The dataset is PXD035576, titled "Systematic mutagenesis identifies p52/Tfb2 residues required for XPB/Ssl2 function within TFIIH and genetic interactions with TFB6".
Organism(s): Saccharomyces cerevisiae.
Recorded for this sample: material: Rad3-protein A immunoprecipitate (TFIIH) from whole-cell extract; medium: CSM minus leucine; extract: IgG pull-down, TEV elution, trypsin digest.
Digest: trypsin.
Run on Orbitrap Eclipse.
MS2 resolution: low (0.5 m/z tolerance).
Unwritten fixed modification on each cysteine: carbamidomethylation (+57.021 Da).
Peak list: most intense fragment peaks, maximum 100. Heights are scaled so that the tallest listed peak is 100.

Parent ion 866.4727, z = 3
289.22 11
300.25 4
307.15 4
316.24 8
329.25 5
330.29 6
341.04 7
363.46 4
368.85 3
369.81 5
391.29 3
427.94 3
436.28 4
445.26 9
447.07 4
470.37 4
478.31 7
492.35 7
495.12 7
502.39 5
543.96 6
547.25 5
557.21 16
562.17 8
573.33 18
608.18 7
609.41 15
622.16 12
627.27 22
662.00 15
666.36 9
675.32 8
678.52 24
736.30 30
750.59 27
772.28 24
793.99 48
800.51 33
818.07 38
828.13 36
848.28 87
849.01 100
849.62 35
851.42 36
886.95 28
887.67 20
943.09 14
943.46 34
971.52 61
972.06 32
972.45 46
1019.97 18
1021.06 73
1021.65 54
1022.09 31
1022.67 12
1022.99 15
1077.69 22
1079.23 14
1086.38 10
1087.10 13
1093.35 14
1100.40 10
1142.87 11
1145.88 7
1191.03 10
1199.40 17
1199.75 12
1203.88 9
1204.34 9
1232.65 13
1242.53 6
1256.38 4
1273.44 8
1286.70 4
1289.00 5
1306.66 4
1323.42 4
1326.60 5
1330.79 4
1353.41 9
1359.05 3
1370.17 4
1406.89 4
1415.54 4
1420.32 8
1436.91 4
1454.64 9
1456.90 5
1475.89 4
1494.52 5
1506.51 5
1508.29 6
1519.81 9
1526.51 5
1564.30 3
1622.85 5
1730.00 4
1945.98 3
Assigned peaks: 289.22 = y3; 329.25 = b3; 557.21 = b5; 678.52 = y13-H2O²⁺; 800.51 = y15²⁺; 851.42 = y16²⁺; 886.95 = y17²⁺; 943.46 = y18²⁺; 971.52 = y19²⁺; 1021.06 = y20²⁺; 1077.69 = y21²⁺; 1191.03 = b23²⁺; 1199.40 = y23²⁺
Putative peptide: SIQDIVGLATLIVNTDVEKSDPAAK, probability 99%
Chemical formula: C113H193N29O40 | Calculated mass: 2596.3960 Da | Explained intensity: 24% | Backbone bonds with an ion: 11 of 24 | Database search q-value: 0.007 | Order not fixed by the main ion series: S1-I2, L11-P22, A24-K25